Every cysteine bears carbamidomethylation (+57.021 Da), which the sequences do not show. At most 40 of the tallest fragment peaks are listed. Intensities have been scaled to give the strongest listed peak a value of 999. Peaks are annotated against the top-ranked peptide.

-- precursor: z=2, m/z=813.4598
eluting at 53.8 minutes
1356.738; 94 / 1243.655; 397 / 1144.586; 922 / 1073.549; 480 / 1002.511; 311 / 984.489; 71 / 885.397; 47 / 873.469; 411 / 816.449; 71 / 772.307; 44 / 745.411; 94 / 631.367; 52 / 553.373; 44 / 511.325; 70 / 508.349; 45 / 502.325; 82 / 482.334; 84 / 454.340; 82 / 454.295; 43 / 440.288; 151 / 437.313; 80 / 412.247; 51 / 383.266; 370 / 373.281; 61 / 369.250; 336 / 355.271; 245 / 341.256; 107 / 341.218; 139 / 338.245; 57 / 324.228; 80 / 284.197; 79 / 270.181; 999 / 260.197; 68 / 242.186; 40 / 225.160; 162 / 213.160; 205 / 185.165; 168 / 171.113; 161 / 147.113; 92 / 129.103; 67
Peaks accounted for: 129.103 [y1-H2O] | 147.113 [y1] | 171.113 [b2] | 185.165 [internal VL-CO] | 213.160 [internal VL] | 242.186 [a3] | 260.197 [y2] | 270.181 [b3] | 284.197 [internal LVA] | 355.271 [y3-H2O] | 369.250 [internal GVLV] | 373.281 [y3] | 383.266 [b4] | 454.340 [a5] | 482.334 [b5] | 502.325 [y4] | 553.373 [b6] | 631.367 [y5] | 745.411 [y6] | 816.449 [y7] | 873.469 [y8] | 1002.511 [y9] | 1073.549 [y10] | 1144.586 [y11] | 1243.655 [y12] | 1356.738 [y13]
Peptide candidates:
* IGVLVAAEGANEELIK (99%)
Formula: C72H124N18O24
Explained intensity: 84%
Protein: Elongation factor Ts (tsf, Q7N8P6)
Location: 154-169
Stretches of unproven order: I1-G2

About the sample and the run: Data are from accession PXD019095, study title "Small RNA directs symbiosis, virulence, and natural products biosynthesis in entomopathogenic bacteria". Derived from Photorhabdus laumondii. Enzymatic digestion was performed using trypsin. Tandem mass spectra were obtained on Q Exactive.